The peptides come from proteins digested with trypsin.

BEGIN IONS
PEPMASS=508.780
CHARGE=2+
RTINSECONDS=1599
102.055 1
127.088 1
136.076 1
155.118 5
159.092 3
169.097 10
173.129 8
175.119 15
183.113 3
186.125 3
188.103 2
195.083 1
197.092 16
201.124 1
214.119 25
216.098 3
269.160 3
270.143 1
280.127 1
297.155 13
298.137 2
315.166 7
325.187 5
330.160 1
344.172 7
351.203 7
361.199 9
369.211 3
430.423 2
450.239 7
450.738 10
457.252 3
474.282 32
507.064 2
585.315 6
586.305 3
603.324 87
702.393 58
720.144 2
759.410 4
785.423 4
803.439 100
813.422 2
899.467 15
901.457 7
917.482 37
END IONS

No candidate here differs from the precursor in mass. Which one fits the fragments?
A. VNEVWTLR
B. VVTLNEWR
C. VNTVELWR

C
Matched b and y ions stand at 4 for A, 3 for B and 9 for C.

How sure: 0.99
Explained peaks:
immonium E 102.055
immonium W 159.092
internal-TV-CO 173.129
y1 175.119
internal-TV-H2O 183.113
a2 186.125
internal-NT-CO 188.103
b2-NH3 197.092
internal-TV 201.124
b2 214.119
internal-NT 216.098
b3-H2O 297.155
b3-NH3 298.137
b3 315.166
y2-NH3 344.172
y2 361.199
y7-H2O++ 450.239
y3-NH3 457.252
y3 474.282
y4-H2O 585.315
y4 603.324
y5 702.393
y6-H2O 785.423
y6 803.439
y7-H2O 899.467
y7 917.482